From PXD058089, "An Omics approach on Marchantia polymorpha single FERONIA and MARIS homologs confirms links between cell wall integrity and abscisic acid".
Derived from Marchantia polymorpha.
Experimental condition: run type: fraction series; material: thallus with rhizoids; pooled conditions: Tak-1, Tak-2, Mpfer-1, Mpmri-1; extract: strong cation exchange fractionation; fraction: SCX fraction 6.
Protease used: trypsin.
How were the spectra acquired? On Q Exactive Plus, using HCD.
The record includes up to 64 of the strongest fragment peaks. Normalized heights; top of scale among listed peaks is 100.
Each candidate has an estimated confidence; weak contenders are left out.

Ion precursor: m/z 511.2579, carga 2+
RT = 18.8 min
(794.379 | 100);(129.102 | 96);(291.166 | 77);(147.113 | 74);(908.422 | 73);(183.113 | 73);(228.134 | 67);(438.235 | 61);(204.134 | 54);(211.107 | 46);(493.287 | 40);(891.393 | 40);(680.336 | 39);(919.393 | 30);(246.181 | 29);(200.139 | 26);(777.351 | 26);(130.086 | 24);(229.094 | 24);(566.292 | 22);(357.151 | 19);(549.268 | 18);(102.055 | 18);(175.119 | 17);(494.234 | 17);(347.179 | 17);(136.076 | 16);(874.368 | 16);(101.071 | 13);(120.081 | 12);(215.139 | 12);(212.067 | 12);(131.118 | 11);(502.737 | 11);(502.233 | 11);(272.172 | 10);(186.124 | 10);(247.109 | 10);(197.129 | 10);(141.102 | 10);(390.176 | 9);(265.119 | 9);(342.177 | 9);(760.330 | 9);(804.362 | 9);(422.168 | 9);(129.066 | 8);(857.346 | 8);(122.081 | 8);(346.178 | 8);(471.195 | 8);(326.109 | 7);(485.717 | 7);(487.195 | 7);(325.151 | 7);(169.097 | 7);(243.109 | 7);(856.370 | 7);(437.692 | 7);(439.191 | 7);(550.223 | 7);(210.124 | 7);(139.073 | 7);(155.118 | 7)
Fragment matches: 147.113 y1 +K, 204.134 y2 +G, 291.166 y3 +S, 438.235 y4 +F, 566.292 y5 +Q, 680.336 y6 +N, 794.379 y7 +N, 908.422 y8 +N, 228.134 b2 +LN, 342.177 b3 +N, 129.102 y1-H2O, 130.086 y1-NH3, 186.124 y2-H2O, 549.268 y5-NH3, 777.351 y7-NH3, 891.393 y8-NH3, 210.124 b2-H2O, 211.107 b2-NH3, 325.151 b3-NH3, 439.191 b4-NH3, 200.139 a2, 229.094 internal NN, 243.109 internal NQ, 357.151 internal NNQ, 390.176 internal NQF, 471.195 internal NNNQ, 101.071 Imm-Q, 120.081 Imm-F
Rank 1: LNNNQFSGK
Chance of being right: 99%
Also possible: none
Molecular formula: C43H68N14O15; Calculated monoisotopic mass: 1020.4989 Da; Error: +2.3 ppm; Matched intensity: 66%; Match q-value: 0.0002